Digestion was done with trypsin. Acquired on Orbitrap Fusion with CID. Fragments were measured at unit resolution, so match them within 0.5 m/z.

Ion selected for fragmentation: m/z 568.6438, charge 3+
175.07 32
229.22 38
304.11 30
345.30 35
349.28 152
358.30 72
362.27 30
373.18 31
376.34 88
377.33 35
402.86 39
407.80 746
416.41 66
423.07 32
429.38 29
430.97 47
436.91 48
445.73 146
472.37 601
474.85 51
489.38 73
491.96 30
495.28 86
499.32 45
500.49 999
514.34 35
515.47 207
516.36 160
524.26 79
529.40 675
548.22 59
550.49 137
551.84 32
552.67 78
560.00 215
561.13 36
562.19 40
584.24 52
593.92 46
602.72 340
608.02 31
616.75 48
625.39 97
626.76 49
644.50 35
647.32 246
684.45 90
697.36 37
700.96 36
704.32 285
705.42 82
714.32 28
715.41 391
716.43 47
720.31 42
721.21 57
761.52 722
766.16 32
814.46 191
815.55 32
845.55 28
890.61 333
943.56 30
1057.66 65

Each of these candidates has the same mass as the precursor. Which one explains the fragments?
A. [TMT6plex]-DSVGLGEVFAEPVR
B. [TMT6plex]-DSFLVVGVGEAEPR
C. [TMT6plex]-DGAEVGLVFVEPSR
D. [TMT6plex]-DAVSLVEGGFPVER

Answer: D

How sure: 99%
Ions assigned: 500.49: y4, 647.32: y5, 704.32: y6, 761.52: y7, 890.61: y8, 445.73: y8²⁺, 495.28: y9²⁺, 551.84: y10²⁺, 345.30: b1, 416.41: b2, 515.47: b3, 715.41: b5, 814.46: b6, 943.56: b7, 472.37: b7²⁺, 1057.66: b9, 529.40: b9²⁺, 700.96: b12²⁺, 602.72: b10²⁺ or b4, 705.42: y6+i, 716.43: b5+i, 815.55: b6+i